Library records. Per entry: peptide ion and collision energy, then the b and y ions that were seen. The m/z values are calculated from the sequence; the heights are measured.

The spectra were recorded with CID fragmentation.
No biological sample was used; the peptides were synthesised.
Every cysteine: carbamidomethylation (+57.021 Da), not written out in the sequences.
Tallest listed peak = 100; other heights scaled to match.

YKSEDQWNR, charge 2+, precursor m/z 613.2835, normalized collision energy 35
289.16 2 y2
292.17 18 b2
379.20 3 b3
475.24 6 y3
508.24 3 b4
526.23 1 b8++
531.75 12 y8++
603.30 37 y4
623.27 23 b5
718.33 13 y5
751.33 2 b6
847.37 14 y6
934.40 100 y7
937.41 2 b7
1051.45 2 b8

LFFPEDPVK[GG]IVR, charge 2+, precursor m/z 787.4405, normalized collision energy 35
261.16 6 b2
274.19 1 y2
387.27 3 y3
408.23 4 b3
583.83 100 y9++
629.41 3 y4
634.32 1 b5
657.36 88 y10++
730.90 3 y11++
749.35 6 b6
825.53 24 y6
940.56 10 y7
945.47 1 b8
1069.60 4 y8
1166.65 36 y9
1187.61 1 b9
1300.69 1 b10
1313.72 3 y10
1399.76 2 b11

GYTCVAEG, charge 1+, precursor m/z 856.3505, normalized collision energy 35
375.19 1 y4
482.17 2 b4
535.22 6 y5
581.24 29 b5
636.27 7 y6
652.28 34 b6
781.32 100 b7

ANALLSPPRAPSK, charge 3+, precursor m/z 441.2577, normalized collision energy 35
186.09 13 b2
257.12 15 b3
370.21 10 b4
376.72 17 y7++
420.24 32 y8++
476.78 77 y9++
483.29 5 b5
533.32 45 y10++
568.84 100 y11++
570.32 4 b6
625.86 2 y12++

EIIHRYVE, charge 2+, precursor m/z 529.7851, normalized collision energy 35
243.13 17 b2
247.13 8 y2
352.18 37 y5++
356.22 3 b3
406.72 23 b6++
408.72 73 y6++
410.19 4 y3
456.26 100 b7++
465.26 15 y7++
493.28 11 b4
566.29 46 y4
649.38 6 b5
703.35 66 y5
812.44 9 b6
816.44 37 y6
911.51 4 b7

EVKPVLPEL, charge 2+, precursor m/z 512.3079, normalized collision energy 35
229.12 1 b2
261.14 1 y2
357.21 2 b3
358.20 100 y3
446.76 6 b8++
447.79 2 y8++
471.28 6 y4
666.42 23 b6
667.40 12 y6
795.50 4 y7
892.51 2 b8

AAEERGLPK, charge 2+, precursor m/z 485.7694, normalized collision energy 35
147.11 2 y1
244.17 33 y2
272.12 2 b3
350.21 22 y6++
357.25 2 y3
364.19 4 b7++
401.17 3 b4
412.72 10 b8++
414.27 3 y4
414.73 10 y7++
450.25 11 y8++
557.27 5 b5
570.37 13 y5
614.29 4 b6
699.41 18 y6
727.37 100 b7
824.43 1 b8
828.46 9 y7

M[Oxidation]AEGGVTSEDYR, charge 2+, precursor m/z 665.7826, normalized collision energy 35
219.08 15 b2
338.18 52 y2
348.12 22 b3
405.14 5 b4
453.21 14 y3
462.17 5 b5
556.75 4 y10++
561.23 34 b6
582.25 13 y4
669.28 2 y5
749.31 3 b8
770.33 100 y6
869.40 15 y7
878.36 5 b9
926.42 22 y8
983.44 78 y9
993.38 36 b10
1112.49 33 y10
1156.45 3 b11
1183.52 3 y11

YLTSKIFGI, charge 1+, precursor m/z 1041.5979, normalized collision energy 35
336.19 1 y3
378.20 4 b3
465.23 5 b4
577.37 10 y5
593.33 29 b5
664.40 7 y6
706.41 100 b6
765.45 10 y7
853.48 98 b7
910.50 48 b8

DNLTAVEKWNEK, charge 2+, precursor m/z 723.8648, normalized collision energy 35
230.08 18 b2
276.16 2 y2
343.16 13 b3
390.20 10 y3
417.21 2 y6++
444.21 12 b4
502.26 7 y8++
515.25 6 b5
529.27 3 b9++
552.79 28 y9++
576.28 41 y4
586.29 1 b10++
609.33 33 y10++
614.31 13 b6
650.81 11 b11++
666.35 100 y11++
704.37 39 y5
743.36 6 b7
833.42 65 y6
871.45 5 b8
932.48 51 y7
1003.52 57 y8
1057.53 14 b9
1104.57 56 y9
1171.57 10 b10
1217.65 2 y10
1300.62 20 b11

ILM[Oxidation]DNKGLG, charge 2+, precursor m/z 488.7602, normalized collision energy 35
189.12 2 y2
227.18 27 b2
246.14 1 y3
366.19 2 b6++
374.21 12 b3
375.68 30 y7++
394.70 7 b7++
432.22 38 y8++
451.24 34 b8++
489.24 1 b4
603.28 31 b5
731.38 3 b6
750.35 100 y7
788.40 19 b7
863.43 7 y8
901.48 1 b8

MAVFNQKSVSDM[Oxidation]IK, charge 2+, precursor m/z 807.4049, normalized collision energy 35
302.15 19 b3
407.23 31 y3
449.22 6 b4
522.26 12 y4
563.26 6 b5
583.30 12 y10++
604.29 12 b11++
609.29 38 y5
656.83 100 y11++
677.81 6 b12++
691.32 19 b6
706.37 50 y12++
708.36 25 y6
734.35 12 b13++
741.88 6 y13++
795.39 81 y7
819.42 6 b7
906.45 25 b8
923.49 44 y8
1005.52 25 b9
1051.55 19 y9
1165.59 31 y10
1207.58 50 b11
1312.66 19 y11
1467.70 12 b13

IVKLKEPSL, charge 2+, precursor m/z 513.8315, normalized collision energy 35
213.16 9 b2
219.13 7 y2
227.67 2 b4++
316.19 12 y3
341.25 4 b3
404.77 2 b7++
407.76 100 y7++
445.23 6 y4
448.28 16 b8++
454.34 13 b4
457.29 42 y8++
573.32 19 y5
582.43 5 b5
686.41 43 y6
711.48 6 b6
808.53 3 b7
814.50 48 y7
895.56 2 b8
913.57 3 y8

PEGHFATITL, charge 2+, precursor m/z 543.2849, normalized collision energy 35
227.10 3 b2
233.15 45 y2
346.23 5 y3
370.67 7 b7++
421.18 13 b4
427.21 19 b8++
430.24 2 y8++
447.28 10 y4
477.74 100 b9++
494.76 2 y9++
518.32 5 y5
568.25 12 b5
639.29 22 b6
665.39 5 y6
740.34 16 b7
853.42 72 b8
859.47 2 y8
954.47 9 b9